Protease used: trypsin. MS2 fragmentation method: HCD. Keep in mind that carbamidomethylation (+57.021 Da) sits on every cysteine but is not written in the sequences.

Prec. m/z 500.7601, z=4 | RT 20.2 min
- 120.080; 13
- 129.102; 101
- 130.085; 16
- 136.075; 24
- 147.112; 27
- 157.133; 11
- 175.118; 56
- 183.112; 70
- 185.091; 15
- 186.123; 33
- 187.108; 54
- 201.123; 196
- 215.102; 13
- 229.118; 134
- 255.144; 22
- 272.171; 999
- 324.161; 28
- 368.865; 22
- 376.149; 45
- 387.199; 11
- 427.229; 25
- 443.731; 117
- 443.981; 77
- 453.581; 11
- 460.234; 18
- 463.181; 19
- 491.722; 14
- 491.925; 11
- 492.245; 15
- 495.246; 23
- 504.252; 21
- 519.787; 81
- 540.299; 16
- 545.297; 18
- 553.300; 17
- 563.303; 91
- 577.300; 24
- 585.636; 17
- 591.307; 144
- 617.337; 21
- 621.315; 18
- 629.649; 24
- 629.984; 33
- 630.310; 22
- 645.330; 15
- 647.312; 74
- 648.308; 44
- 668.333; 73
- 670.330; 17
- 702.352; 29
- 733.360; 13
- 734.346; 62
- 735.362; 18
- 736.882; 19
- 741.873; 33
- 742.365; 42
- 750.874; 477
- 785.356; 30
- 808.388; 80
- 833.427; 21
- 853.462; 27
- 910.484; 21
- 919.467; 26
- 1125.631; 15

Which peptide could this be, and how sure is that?
LDPGRIEDGKGKSPYDPR
Confidence: confident
Alternatives: none found

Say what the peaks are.
- y1, 175.118
- y2, 272.171
- y3, 387.199
- y5, 647.312
- y5^2, 324.161
- y6, 734.346
- y8, 919.467
- y8^2, 460.234
- y10^3, 368.865
- y16^3, 591.307
- y16^4, 443.731
- y17^3, 629.649
- b2, 229.118
- y2-NH3, 255.144
- a2, 201.123
- int(SP), 185.091
- int(GK), 186.123
- int(PYD), 376.149
- int(SPYD), 463.181
- int(PGRIED), 668.333
- immonium Y, 136.075
- y16^4 M+1, 443.981
- y17^3 M+1, 629.984